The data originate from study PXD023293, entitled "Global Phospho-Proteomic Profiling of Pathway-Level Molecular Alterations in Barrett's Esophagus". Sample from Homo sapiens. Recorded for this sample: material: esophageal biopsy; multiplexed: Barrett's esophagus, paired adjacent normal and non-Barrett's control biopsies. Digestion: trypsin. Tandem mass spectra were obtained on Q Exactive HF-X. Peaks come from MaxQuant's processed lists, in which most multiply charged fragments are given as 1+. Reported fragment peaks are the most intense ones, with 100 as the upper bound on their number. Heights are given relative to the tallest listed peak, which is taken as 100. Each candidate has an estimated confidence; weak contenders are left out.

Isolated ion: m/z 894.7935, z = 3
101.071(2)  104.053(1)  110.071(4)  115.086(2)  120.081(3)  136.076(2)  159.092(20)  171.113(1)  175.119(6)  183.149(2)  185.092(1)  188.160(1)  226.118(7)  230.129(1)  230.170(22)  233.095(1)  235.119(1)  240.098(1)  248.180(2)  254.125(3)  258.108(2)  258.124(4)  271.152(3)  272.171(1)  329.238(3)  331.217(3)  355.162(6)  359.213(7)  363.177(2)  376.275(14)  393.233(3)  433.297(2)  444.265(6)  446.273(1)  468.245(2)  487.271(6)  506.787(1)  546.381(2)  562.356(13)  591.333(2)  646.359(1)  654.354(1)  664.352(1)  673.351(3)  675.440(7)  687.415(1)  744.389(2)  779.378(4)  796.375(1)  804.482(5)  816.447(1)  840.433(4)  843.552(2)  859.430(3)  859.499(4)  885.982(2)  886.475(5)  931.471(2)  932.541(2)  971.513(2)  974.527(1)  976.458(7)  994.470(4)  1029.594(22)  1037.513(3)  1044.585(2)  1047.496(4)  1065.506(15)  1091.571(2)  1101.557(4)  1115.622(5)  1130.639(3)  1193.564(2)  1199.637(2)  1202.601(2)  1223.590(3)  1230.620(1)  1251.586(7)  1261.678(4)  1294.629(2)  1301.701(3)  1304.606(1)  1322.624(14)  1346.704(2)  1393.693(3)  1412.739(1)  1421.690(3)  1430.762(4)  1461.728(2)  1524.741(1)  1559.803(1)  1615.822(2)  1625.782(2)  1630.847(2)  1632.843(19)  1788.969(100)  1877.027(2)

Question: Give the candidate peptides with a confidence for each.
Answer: NRPPGAADNTAWAVMTPQELWK[TMT6plex] [very high, 99%]

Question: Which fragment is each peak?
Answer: 101.071 imm(Q), 104.053 imm(M), 159.092 imm(W), 226.118 int. PGA, 230.170 intact tag, 254.125 b(2)-17, 258.108 int. AAD, 271.152 b(2), 355.162 int. PQE, 376.275 y(1), 468.245 int. PQEL, 506.787 y(6)-17^2, 562.356 y(2), 664.352 b(7), 675.440 y(3), 779.378 b(8), 804.482 y(4), 886.475 y(13)-18^2, 932.541 y(5), 976.458 b(10)-18, 994.470 b(10), 1029.594 y(6), 1037.513 a(11), 1047.496 b(11)-18, 1065.506 b(11), 1130.639 y(7), 1223.590 a(12), 1251.586 b(12), 1261.678 y(8), 1294.629 a(13), 1304.606 b(13)-18, 1322.624 b(13), 1393.693 a(14), 1421.690 b(14)